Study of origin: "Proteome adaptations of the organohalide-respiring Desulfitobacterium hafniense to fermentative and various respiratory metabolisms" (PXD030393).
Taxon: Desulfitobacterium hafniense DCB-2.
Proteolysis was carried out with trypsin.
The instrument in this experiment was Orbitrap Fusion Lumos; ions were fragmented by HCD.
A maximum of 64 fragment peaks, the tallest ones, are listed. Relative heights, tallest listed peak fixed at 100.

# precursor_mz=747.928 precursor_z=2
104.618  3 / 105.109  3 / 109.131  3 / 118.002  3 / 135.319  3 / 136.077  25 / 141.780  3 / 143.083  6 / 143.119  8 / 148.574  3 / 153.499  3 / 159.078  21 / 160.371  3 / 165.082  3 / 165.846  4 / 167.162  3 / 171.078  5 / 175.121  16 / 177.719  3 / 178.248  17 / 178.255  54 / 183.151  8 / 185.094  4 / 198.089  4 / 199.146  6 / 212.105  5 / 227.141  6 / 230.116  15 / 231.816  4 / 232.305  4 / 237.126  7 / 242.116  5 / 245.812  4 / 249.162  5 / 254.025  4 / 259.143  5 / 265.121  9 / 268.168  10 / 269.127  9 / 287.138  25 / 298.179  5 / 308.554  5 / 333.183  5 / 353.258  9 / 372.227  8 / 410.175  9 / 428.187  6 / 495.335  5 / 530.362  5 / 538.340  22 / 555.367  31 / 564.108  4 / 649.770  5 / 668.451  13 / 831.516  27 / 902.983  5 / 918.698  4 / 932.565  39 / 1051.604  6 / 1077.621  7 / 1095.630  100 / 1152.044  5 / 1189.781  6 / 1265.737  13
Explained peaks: 136.077 (imm(Y)); 143.083 (internal AA); 159.078 (b2); 175.121 (y1); 212.105 (b3-H2O); 230.116 (b3); 237.126 (internal YT-CO); 259.143 (a4); 265.121 (internal YT); 268.168 (internal PLG); 269.127 (b4-H2O); 287.138 (b4); 410.175 (internal YTY-H2O); 428.187 (internal YTY); 538.340 (y5-NH3); 555.367 (y5); 668.451 (y6); 831.516 (y7); 932.565 (y8); 1077.621 (y9-H2O); 1095.630 (y9); 1265.737 (y11)
Suggested sequence: SAAGIYTYLPLGLR (confident)
Modifications: none
Elemental formula: C70H111N17O19
Calculated monoisotopic mass: 1493.8242 Da
Backbone bonds with an ion: 9 of 13
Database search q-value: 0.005
Protein's organism: Desulfitobacterium hafniense
Measured neutral mass: 1493.841 Da
Residues the ladder does not order: S1-A2, P10-L13